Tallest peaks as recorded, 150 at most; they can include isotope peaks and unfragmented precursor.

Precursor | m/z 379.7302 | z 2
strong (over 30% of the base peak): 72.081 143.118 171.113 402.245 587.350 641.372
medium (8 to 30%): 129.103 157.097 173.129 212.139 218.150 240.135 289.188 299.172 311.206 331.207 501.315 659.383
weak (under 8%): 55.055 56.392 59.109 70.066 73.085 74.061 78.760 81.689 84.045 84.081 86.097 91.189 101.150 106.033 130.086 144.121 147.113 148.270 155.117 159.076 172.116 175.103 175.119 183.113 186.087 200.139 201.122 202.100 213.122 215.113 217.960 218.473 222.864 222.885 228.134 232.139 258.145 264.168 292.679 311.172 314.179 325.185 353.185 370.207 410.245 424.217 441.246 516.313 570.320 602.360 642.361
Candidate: VGTVAVGR 99%
Elemental formula: C32H59N11O10
Precursor mass error: +1.6 ppm
Matched intensity: 72%
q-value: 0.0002
Measured neutral mass: 757.446 Da
Order not shown by the fragments: none
Matched peaks:
y1	175.119
y2	232.139
y3	331.207
y4	402.245
y5	501.315
y6	602.360
y7	659.383
b2	157.097
b3	258.145
y2-NH3	215.113
y3-NH3	314.179
y6-H2O++	292.679
y7-H2O	641.372
y7-NH3	642.361
b3-H2O	240.135
b5-H2O	410.245
a2	129.103
internal VA-CO	143.118
internal GT	159.076
internal VA	171.113
internal TV-CO	173.129
internal TV-H2O	183.113
internal TV	201.122
internal AVG	228.134
immonium V	72.081
immonium T	74.061
immonium V iso1	73.085
internal VA-CO iso1	144.121
internal VA iso1	172.116

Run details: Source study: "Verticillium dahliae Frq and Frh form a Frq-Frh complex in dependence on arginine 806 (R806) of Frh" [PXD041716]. The sample was taken from Verticillium dahliae JR2. Sample details: strain: JR2; material: mycelium; medium: simulated xylem medium; time: 2 days; extract: GFP pull-down eluate. The digest was prepared with trypsin. Measurements were performed with Q Exactive HF as the instrument. These are deconvoluted peaks, so an ion of higher charge, the precursor included, can appear at its 1+ m/z.